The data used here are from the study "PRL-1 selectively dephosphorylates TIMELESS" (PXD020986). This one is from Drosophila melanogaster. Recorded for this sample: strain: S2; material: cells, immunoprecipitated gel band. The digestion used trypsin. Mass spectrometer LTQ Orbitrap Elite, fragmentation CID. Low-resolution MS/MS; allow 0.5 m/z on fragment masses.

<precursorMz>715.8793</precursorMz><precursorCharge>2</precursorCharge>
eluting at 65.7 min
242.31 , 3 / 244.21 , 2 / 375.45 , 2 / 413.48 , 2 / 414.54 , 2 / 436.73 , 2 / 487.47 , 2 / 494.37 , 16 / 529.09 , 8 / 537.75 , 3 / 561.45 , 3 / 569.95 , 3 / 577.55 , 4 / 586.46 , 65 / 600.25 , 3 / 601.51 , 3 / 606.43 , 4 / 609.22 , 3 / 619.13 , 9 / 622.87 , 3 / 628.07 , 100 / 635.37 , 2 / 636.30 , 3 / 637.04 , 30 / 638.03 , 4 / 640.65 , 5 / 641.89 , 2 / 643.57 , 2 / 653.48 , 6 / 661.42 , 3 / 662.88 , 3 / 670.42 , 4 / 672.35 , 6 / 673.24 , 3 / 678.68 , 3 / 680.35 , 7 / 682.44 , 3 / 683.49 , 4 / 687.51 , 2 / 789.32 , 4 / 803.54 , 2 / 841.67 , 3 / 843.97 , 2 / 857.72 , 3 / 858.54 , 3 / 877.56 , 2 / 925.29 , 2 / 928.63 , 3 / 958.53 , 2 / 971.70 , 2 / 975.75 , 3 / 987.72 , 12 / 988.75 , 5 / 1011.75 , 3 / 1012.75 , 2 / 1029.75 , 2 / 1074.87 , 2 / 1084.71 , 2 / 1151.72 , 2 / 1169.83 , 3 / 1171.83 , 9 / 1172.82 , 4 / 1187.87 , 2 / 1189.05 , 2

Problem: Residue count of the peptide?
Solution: The peptide is 14 residues long.

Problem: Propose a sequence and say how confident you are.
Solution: ASTPSPSEIFAVPK, probability 0.99

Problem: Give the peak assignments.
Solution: 628.07 = y_12-H2O++ or b_7+ | 586.46 = y_11++ | 637.04 = y_12++ | 494.37 = y_9++ | 987.72 = y_9+ | 1171.83 = y_11+ | 988.75 = y_9+ M+1 | 1172.82 = y_11+ M+1 | 1169.83 = b_12-H2O+ | 561.45 = y_5+ | 242.31 = b_3-H2O+ | 1187.87 = b_12+ | 244.21 = y_2+ | 1189.05 = b_12+ M+1 | 803.54 = y_7+

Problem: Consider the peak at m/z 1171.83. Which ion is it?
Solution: Ion y_11+ is the peak at m/z 1171.83: the last 11 residues (PSPSEIFAVPK), charge 1+.

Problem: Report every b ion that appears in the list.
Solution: b12.

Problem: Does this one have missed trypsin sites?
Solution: It has none.

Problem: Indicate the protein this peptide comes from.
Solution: Protein timeless (tim, P49021), residues 1176 to 1189.